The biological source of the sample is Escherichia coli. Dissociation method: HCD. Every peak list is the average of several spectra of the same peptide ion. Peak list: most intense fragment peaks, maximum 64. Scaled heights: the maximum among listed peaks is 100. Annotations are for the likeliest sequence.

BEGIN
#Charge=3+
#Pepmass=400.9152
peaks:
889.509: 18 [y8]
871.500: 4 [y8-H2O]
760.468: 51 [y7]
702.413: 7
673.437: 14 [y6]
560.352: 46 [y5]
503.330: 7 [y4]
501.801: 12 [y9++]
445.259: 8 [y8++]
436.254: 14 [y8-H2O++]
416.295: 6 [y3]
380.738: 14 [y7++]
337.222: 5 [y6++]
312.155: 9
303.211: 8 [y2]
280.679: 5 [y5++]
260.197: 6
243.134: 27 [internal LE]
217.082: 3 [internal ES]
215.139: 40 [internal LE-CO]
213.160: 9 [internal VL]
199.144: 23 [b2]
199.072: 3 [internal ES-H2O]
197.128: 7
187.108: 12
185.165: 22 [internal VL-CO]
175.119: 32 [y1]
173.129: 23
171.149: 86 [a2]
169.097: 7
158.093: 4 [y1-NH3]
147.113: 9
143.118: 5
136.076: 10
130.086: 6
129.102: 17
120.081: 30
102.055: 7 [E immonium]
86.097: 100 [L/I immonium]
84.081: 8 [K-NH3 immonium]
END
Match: VVLESLGSIKR (confidence 0.99)
Modifications: none
Chemical formula: C53H97N15O16
Calculated monoisotopic mass: 1199.7238 Da
Cleavages seen: 9 of 10
Residues whose order the peaks leave open: none